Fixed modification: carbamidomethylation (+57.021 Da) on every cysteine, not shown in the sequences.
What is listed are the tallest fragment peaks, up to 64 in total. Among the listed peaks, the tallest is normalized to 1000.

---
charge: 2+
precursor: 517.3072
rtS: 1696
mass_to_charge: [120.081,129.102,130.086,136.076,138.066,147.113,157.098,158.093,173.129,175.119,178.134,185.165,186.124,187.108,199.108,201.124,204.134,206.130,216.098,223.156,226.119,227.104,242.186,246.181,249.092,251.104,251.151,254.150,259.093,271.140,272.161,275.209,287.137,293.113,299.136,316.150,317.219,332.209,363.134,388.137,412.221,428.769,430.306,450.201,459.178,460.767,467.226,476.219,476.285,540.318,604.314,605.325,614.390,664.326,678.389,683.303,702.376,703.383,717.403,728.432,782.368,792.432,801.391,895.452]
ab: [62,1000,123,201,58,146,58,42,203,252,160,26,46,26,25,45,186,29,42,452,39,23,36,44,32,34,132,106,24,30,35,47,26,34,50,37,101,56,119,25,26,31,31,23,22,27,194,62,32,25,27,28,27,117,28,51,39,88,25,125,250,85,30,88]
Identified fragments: {"147.11": "y1 +K", "204.13": "y2 +G", "317.22": "y3 +I", "430.31": "y4 +I", "678.39": "y6 +TM(ox)", "792.43": "y7 +N", "460.77": "y8(2+) +K", "242.19": "b2 +LK", "604.31": "b5 +NTM(ox)", "717.40": "b6 +I", "129.10": "y1-18", "130.09": "y1-17", "186.12": "y2-18", "187.11": "y2-17", "614.39": "y6-64", "728.43": "y7-64", "428.77": "y8-64(2+)", "540.32": "b5-64"}
Proposed sequence: LKNTM(ox)IIGK
Confidence in the match: 0.90
Modifications: oxidation on M5
Monoisotopic mass: 1032.6002 Da
Mass error: -0.3 ppm
Explained intensity: 37%
Bonds covered: 7 of 8
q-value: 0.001
Protein: Glycine reductase complex protein GrdC (grdC, Q73R51)
Protein's organism: Treponema denticola
Likely co-fragmented peptide: HIVTDYER [z=2] - y1 175.12, b2 251.15, y3 467.23, y5 683.30, y6 782.37, y7 895.45

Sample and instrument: Species: Treponema denticola ATCC 35405. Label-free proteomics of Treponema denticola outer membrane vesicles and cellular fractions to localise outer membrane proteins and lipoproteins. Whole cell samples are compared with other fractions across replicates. Proteins were proteolysed with trypsin. Measured on Q Exactive (HCD).